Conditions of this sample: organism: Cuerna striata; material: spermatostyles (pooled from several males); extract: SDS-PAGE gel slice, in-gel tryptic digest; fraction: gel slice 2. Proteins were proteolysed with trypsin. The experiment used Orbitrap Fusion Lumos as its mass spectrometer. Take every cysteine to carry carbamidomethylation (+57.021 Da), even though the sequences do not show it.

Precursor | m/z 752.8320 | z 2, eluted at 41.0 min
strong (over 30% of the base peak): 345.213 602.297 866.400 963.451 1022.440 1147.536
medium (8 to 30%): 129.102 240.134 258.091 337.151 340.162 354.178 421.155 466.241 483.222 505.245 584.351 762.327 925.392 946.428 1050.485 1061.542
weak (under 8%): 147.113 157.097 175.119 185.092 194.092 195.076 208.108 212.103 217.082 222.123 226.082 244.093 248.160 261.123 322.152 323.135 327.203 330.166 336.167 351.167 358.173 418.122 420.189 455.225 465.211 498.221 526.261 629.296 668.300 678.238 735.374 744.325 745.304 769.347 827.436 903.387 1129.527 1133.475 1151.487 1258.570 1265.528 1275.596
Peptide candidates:
* (pyro)-QKNEPYCPCPTK: secure, 99%
Modifications: cyclisation to pyroglutamate on the N-terminus; Theoretical neutral mass: 1503.6486 Da; Precursor error: +0.5 ppm; Share of listed intensity explained: 44%; Bond coverage: 10 of 11; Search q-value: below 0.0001; Protein match: Uncharacterized protein (g.13460, A0A1B6G8T2); Protein positions: 149-160; Neutral mass: 1503.649 Da
Fragment matches: 129.10 = y1-H2O, 147.11 = y1, 222.12 = b2-H2O, 240.13 = b2, 248.16 = y2, 327.20 = y3-H2O, 336.17 = b3-H2O, 337.15 = b3-NH3, 345.21 = y3, 354.18 = b3, 418.12 = internal CPC, 421.16 = internal PYC, 455.23 = a4, 465.21 = b4-H2O, 483.22 = b4, 505.25 = y4, 602.30 = y5, 678.24 = internal PYCPC, 744.33 = precursor-NH3(2+), 745.30 = y6-NH3, 762.33 = y6, 925.39 = y7, 1022.44 = y8, 1133.48 = y9-H2O, 1151.49 = y9, 1265.53 = y10